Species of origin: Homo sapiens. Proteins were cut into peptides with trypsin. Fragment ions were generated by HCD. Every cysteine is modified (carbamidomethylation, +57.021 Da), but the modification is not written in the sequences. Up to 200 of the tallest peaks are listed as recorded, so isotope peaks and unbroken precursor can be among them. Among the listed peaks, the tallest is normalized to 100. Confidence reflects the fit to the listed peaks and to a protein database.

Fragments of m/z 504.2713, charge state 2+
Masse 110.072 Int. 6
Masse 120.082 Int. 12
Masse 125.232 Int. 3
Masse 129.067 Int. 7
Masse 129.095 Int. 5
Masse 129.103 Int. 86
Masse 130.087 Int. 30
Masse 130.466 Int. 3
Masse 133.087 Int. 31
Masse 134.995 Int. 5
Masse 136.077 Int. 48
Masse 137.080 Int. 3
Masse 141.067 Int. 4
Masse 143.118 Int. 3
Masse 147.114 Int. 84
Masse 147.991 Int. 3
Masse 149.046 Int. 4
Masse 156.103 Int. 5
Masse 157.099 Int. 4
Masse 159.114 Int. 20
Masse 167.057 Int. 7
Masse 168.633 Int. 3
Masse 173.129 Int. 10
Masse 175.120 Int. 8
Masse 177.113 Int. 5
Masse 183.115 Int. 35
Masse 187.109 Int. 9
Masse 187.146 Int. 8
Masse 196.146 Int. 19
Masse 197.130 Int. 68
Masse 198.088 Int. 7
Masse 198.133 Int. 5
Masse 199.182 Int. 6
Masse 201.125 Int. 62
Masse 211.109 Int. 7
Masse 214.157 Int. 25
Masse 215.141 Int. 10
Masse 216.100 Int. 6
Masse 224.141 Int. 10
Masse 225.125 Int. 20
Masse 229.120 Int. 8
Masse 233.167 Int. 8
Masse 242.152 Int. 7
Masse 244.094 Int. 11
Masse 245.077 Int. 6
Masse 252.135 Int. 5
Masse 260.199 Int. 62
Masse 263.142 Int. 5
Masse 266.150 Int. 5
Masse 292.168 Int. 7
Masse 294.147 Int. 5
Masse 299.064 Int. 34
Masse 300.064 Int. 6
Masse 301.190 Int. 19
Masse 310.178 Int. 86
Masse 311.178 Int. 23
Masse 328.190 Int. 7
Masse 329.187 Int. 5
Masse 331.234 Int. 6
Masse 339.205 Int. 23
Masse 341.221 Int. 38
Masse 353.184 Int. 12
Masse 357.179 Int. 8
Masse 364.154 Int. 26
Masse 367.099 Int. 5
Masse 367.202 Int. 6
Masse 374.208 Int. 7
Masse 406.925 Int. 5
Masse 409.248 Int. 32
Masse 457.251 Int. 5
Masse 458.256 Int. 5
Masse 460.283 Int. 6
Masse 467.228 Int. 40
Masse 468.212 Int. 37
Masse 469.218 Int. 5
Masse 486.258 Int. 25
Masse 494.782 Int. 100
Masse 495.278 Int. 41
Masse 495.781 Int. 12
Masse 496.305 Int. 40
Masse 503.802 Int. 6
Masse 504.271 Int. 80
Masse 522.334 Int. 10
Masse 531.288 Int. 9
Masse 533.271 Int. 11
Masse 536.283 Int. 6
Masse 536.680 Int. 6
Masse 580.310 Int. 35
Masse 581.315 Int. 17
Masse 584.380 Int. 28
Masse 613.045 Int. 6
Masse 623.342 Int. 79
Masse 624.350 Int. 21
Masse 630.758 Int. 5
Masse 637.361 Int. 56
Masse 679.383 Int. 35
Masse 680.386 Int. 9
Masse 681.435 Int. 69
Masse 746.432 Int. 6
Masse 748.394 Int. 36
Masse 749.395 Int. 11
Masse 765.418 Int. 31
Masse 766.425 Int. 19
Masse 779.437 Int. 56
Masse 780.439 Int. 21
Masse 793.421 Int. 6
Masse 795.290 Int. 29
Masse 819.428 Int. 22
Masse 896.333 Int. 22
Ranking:
1. QLQDIVYK via the M+1 peak (probable)
Chemical formula: C46H75N11O14
Calculated monoisotopic mass: 1005.5495 Da
Bond coverage: 6 of 7
From protein: Polycomb group RING finger protein 6 (PCGF6, Q9BYE7)
Organism: Homo sapiens
Precursor neutral mass: 1006.528 Da (M+1 peak)
Identified fragments: 147.114 is y1+ | 310.178 is y2+ | 409.248 is y3+ | 522.334 is y4+ | 637.361 is y5+ | 765.418 is y6+ | 242.152 is b2+ | 129.103 is y1-H2O+ | 130.087 is y1-NH3+ | 292.168 is y2-H2O+ | 748.394 is y6-NH3+ | 374.208 is y6-H2O++ | 224.141 is b2-H2O+ | 225.125 is b2-NH3+ | 353.184 is b3-NH3+ | 467.228 is b4-H2O+ | 468.212 is b4-NH3+ | 580.310 is b5-H2O+ | 679.383 is b6-H2O+ | 214.157 is a2+ | 494.782 is parent-H2O++ | 328.190 is internal DIV | 357.179 is internal LQD | 136.077 is imm. Y | 137.080 is imm. Y M+1 | 311.178 is y2+ M+1 | 469.218 is b4-NH3+ M+1 | 581.315 is b5-H2O+ M+1 | 680.386 is b6-H2O+ M+1 | 749.395 is y6-NH3+ M+1 | 766.425 is y6+ M+1